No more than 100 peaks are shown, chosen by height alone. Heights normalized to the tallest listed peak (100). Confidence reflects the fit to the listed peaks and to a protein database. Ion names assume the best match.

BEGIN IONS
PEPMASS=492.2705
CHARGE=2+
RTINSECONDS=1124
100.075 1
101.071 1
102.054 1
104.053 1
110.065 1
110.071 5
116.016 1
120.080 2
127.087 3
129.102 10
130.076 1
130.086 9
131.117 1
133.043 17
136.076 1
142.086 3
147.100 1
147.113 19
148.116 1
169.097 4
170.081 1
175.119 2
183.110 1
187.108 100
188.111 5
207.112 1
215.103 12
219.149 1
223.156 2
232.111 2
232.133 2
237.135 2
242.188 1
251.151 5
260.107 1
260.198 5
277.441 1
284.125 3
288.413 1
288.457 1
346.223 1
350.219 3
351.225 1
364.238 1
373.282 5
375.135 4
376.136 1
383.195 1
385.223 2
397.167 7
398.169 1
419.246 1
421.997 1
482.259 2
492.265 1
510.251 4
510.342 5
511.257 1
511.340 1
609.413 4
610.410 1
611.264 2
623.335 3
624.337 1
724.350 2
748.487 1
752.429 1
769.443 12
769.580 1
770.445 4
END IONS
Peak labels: 147.113: y1 +K | 260.198: y2 +L | 373.282: y3 +L | 510.342: y4 +H | 609.413: y5 +V | 769.443: y6 +C(cam) | 385.223: y6 2+ | 215.103: b2 +DV | 375.135: b3 +C(cam) | 611.264: b5 +VH | 724.350: b6 +L | 129.102: y1-H2O | 130.086: y1-NH3 | 242.188: y2-H2O | 187.108: a2 | 223.156: int. HL-CO | 232.111: int. VC(cam)-CO | 237.135: int. VH | 251.151: int. HL | 260.107: int. VC(cam) | 350.219: int. VHL | 364.238: int. HLL | 397.167: int. C(cam)VH | 510.251: int. C(cam)VHL | 110.071: imm(H) | 133.043: imm(C(cam)) | 148.116: y1 isotope | 188.111: a2 isotope | 351.225: int. VHL isotope | 376.136: b3 isotope | 398.169: int. C(cam)VH isotope | 511.257: int. C(cam)VHL isotope | 610.410: y5 isotope | 770.445: y6 isotope
Possible peptides:
- DVC(cam)VHLLK (confidence 99%)
Modifications: carbamidomethylation on C3; Molecular formula: C43H74N12O12S; Theoretical neutral mass: 982.5270 Da; Mass error: -0.5 ppm; Matched intensity: 85%; Bonds covered: 6 of 7; Residues the ladder does not order: D1-V2

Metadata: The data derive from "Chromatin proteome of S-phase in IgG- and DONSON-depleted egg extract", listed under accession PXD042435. The sample was prepared from Xenopus laevis. Conditions of this sample: material: egg extract replicating chromatin; fraction: band 06. Enzyme: trypsin. MS/MS acquired on Orbitrap Fusion Lumos.